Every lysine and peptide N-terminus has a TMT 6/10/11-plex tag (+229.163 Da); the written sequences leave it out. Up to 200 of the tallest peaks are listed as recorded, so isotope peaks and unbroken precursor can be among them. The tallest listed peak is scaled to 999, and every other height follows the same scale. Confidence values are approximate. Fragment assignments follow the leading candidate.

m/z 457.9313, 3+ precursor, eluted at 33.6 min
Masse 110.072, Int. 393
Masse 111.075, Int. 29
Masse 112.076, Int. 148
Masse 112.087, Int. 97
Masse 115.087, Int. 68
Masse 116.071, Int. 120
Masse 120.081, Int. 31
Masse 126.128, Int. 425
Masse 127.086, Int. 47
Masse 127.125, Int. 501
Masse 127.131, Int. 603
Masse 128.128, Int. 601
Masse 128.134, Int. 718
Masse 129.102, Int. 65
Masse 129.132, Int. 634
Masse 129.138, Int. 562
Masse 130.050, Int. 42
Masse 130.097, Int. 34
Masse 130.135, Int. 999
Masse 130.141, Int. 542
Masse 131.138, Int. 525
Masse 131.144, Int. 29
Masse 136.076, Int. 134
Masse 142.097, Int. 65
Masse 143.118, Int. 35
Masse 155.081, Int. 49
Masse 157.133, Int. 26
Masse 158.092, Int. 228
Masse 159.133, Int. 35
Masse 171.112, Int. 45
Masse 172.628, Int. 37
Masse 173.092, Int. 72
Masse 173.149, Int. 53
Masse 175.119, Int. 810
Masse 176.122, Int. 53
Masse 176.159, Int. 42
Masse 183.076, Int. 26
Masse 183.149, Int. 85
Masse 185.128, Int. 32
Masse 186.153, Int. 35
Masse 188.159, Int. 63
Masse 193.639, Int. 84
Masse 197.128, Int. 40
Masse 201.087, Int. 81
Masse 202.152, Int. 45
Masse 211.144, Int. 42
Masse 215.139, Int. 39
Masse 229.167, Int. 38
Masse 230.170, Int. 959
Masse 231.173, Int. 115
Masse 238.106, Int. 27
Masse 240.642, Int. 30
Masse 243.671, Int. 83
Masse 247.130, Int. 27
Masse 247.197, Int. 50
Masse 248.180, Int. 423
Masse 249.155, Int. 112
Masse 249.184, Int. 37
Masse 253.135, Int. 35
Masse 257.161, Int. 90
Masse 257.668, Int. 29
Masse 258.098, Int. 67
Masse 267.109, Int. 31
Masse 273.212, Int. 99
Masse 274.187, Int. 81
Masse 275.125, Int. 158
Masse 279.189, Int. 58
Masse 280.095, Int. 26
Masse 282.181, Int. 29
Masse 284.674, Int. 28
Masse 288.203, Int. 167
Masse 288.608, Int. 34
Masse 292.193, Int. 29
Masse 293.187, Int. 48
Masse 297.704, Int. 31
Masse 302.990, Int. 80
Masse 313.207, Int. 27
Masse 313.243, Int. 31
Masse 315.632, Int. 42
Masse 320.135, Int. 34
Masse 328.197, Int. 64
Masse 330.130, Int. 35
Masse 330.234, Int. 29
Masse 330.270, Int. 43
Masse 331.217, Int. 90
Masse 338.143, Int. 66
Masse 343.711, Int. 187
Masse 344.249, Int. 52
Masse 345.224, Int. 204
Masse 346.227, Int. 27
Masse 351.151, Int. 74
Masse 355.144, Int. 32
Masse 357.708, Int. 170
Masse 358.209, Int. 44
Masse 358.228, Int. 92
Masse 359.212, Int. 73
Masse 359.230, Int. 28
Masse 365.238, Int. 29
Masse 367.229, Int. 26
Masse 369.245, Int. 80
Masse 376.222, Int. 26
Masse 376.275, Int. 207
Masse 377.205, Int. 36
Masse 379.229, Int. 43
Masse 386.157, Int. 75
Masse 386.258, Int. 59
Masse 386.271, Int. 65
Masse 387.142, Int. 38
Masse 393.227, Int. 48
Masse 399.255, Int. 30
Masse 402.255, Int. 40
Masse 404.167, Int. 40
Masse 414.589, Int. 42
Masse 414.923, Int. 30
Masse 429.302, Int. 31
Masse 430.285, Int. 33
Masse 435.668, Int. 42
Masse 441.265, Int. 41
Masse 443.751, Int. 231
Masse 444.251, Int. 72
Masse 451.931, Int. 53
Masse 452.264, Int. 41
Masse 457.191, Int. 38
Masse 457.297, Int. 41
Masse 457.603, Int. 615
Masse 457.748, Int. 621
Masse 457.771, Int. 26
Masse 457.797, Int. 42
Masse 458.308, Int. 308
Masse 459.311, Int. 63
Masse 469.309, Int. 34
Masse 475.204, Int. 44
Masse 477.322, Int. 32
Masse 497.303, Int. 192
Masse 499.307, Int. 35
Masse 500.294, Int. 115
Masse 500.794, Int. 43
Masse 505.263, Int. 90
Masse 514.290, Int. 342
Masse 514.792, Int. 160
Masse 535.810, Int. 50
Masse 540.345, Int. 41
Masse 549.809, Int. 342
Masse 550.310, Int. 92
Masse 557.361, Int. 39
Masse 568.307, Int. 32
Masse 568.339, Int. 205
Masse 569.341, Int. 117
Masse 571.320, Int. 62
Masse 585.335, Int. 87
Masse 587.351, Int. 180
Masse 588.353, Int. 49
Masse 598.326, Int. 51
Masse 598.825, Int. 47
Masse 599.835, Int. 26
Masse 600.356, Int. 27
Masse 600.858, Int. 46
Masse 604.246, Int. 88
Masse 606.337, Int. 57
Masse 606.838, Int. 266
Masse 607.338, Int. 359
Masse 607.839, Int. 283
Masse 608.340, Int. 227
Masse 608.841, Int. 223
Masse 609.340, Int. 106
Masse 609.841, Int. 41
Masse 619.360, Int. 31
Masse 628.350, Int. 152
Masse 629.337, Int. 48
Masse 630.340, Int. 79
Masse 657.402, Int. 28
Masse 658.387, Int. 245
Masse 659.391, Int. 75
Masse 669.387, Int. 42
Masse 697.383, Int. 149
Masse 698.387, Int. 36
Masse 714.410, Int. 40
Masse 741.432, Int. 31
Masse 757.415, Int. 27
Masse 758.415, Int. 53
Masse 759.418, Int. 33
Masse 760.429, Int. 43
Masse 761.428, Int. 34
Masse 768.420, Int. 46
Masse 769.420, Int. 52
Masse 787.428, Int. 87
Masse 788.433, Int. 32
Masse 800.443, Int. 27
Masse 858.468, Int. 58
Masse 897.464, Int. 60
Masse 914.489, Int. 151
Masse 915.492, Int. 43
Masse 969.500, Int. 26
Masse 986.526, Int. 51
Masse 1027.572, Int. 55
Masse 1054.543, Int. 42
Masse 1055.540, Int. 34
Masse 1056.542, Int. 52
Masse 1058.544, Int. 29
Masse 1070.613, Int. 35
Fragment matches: [(112.087, "immonium R-NH3"), (126.128, "tag reporter"), (127.125, "tag reporter"), (127.131, "tag reporter"), (128.128, "tag reporter"), (128.134, "tag reporter"), (129.132, "tag reporter"), (129.138, "tag reporter"), (130.135, "tag reporter"), (130.141, "tag reporter"), (131.138, "tag reporter"), (131.144, "tag reporter"), (158.092, "y1-NH3"), (175.119, "y1"), (176.122, "y1+i"), (193.639, "b1^2"), (230.170, "cleaved tag"), (231.173, "cleaved tag+i"), (249.155, "b2-NH3^2"), (257.161, "y2-NH3"), (257.668, "b2^2"), (274.187, "y2"), (284.674, "b3-NH3^2"), (293.187, "b3^2"), (328.197, "y3-NH3"), (330.130, "int. EAE"), (345.224, "y3"), (346.227, "y3+i"), (357.708, "b4^2"), (358.209, "b4^2+i"), (386.271, "b1"), (393.227, "b5^2"), (451.931, "precursor-H2O^3"), (452.264, "precursor-H2O^3+i"), (497.303, "b2-NH3"), (514.290, "b7^2"), (514.792, "b7^2+i"), (549.809, "b8^2"), (550.310, "b8^2+i"), (568.339, "b3-NH3"), (569.341, "b3-NH3+i"), (587.351, "y5"), (588.353, "y5+i"), (658.387, "y6"), (659.391, "y6+i"), (697.383, "b4-NH3"), (698.387, "b4-NH3+i"), (714.410, "b4"), (768.420, "b5-NH3"), (769.420, "y7-H2O"), (787.428, "y7"), (788.433, "y7+i"), (858.468, "y8"), (897.464, "b6-NH3"), (914.489, "b6"), (915.492, "b6+i"), (969.500, "y9-NH3"), (986.526, "y9"), (1027.572, "b7")]
Assignment: RQAEAELAVR (almost certain, 99%)
Molecular formula: C55[13C]4H103N18[15N]O18
Mass error: -8.2 ppm
Share of listed intensity explained: 53%
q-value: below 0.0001
Organism: Equus caballus

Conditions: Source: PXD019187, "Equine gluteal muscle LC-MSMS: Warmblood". Sample origin: Equus caballus. Experimental condition: strain: Warmblood; material: gluteus medius muscle; mixed groups: myofibrillar myopathy and control horses in one TMT10 set; extract: RIPA buffer protein extract, tryptic peptides. Digestion of the proteins employed trypsin. The mass spectrometer used for acquisition was Q Exactive HF.